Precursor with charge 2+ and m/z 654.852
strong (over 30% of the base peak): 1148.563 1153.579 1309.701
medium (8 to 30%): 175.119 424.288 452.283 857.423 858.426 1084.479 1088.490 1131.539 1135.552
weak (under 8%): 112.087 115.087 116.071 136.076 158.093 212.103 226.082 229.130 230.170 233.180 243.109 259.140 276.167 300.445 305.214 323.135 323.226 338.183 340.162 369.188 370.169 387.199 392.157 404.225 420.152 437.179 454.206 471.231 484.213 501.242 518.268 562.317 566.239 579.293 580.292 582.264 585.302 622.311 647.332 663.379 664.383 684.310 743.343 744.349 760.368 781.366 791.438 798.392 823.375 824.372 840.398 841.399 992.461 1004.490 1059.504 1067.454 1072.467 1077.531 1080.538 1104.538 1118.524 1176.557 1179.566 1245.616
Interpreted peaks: 112.087 is Imm-R-NH3, 158.093 is y1-NH3, 175.119 is y1, 259.140 is y2-NH3, 276.167 is y2, 305.214 is whole tag, 387.199 is y3-NH3, 404.225 is y3, 424.288 is a1, 452.283 is b1, 501.242 is y4-NH3, 518.268 is y4, 663.379 is b3, 743.343 is y6-NH3, 760.368 is y6, 791.438 is b4, 840.398 is y7-NH3, 857.423 is y7
Call: [TMTpro]-FPNQNQTR
Conf.: 99%
Theoretical neutral mass: 1307.6907 Da | Share of listed intensity explained: 19% | Species: Homo sapiens | Neutral mass: 1307.689 Da | Order taken from the database: none

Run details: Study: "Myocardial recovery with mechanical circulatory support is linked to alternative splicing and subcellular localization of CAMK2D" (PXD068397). Sample from Homo sapiens. The digesting enzyme was trypsin. Mass spectrometer: Q Exactive HF-X. Note that fragments of known charge are reported as if singly charged.